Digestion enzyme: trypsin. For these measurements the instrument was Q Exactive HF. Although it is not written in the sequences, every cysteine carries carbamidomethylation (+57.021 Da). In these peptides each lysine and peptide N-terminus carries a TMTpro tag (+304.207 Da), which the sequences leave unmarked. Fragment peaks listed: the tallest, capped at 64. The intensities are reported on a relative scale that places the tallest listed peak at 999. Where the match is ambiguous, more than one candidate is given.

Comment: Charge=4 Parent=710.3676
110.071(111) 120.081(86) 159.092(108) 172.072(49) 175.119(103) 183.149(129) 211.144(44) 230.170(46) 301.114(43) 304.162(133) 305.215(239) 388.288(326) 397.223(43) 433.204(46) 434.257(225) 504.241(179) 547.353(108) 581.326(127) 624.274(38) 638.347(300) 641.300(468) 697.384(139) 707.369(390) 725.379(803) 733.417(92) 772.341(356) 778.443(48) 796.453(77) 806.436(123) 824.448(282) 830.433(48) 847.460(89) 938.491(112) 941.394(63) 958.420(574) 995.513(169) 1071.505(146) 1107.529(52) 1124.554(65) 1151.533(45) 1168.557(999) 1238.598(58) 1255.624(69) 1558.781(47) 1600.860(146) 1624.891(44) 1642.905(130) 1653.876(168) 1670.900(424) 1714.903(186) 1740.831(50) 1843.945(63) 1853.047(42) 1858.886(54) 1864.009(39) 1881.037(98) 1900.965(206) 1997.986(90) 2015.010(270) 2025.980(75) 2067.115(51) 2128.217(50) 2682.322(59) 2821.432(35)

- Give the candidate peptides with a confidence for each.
  1. EFGSVNGENKPIWMHAEER (near certain)

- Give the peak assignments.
  * 175.119 = y1
* 304.162 = y2
* 433.204 = y3
* 504.241 = y4
* 641.300 = y5
* 772.341 = y6
* 958.420 = y7
* 1071.505 = y8
* 1168.557 = y9
* 1600.860 = y10
* 1714.903 = y11
* 1843.945 = y12
* 1900.965 = y13
* 2015.010 = y14
* 434.257 = b1
* 581.326 = b2
* 638.347 = b3
* 725.379 = b4
* 824.448 = b5
* 938.491 = b6
* 995.513 = b7
* 1124.554 = b8
* 1238.598 = b9
* 1670.900 = b10
* 1881.037 = b12
* 2067.115 = b13
* 624.274 = y5-17
* 941.394 = y7-17
* 1151.533 = y9-17
* 1997.986 = y14-17
* 707.369 = b4-18
* 806.436 = b5-18
* 1107.529 = b8-17
* 1653.876 = b10-17
* 1864.009 = b12-17
* 697.384 = a4
* 796.453 = a5
* 1642.905 = a10
* 1853.047 = a12
* 172.072 = NG internal
* 183.149 = PI-28 internal
* 211.144 = PI internal
* 301.114 = NGE internal
* 397.223 = PIW internal
* 547.353 = NK internal
* 733.417 = GENK internal
* 110.071 = imm. H
* 120.081 = imm. F
* 159.092 = imm. W
* 305.215 = tag ion